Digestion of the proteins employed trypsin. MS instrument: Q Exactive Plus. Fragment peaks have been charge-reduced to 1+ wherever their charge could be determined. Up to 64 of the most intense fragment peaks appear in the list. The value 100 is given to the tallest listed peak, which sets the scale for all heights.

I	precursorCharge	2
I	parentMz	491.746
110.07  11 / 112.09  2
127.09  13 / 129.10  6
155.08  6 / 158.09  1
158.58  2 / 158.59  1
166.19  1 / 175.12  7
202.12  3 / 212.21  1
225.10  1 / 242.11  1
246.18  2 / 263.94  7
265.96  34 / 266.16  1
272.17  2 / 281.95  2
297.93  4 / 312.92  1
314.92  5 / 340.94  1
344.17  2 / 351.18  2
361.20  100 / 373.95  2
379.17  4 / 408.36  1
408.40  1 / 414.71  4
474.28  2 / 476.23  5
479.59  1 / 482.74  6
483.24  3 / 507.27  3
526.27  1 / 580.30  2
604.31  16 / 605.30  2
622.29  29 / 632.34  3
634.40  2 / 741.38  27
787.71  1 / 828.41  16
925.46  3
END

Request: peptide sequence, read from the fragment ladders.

The 2+ precursor ion, m/z 491.746, has neutral mass 981.477 Da.

y series, C-terminal residue first, counted from water plus a proton (19.018):
y1 175.12: +156.10 = R
y2 361.20: +186.08 = W
y3 476.23: +115.03 = D
y4 604.31: +128.08 = K
y5 741.38: +137.07 = H
y6 828.41: +87.03 = S
y7 925.46: +97.05 = P
Last y ion to MH+: 57.02 = G

b ladder as read from the N-terminus, with a proton (1.007) as the base:
b2 155.08: +154.07 = perhaps G + P (order unknown)
b3 242.11: +87.03 = S
b4 379.17: +137.06 = H
b5 507.27: +128.10 = K
b6 622.29: +115.02 = D
MH+ less water exceeds the last b ion by 342.18, corresponding to perhaps R + W (order unknown)

So the match is GPSHKDWR, and its mass works out to 981.478 Da.

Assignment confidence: secure, 99%
Ion assignments: 361.20: y(2) | 622.29: b(6) | 741.38: y(5) | 604.31: y(4) | 828.41: y(6) | 127.09: a(2) | 110.07: immonium H | 175.12: y(1) | 155.08: b(2) | 482.74: prec-H2O(2+) | 476.23: y(3) | 379.17: b(4) | 414.71: y(6)(2+) | 507.27: b(5) | 925.46: y(7) | 483.24: prec-NH3(2+) | 351.18: a(4) | 344.17: y(2)-NH3 | 112.09: immonium R-NH3 | 225.10: SH internal | 158.09: y(1)-NH3 | 266.16: HK internal | 242.11: b(3)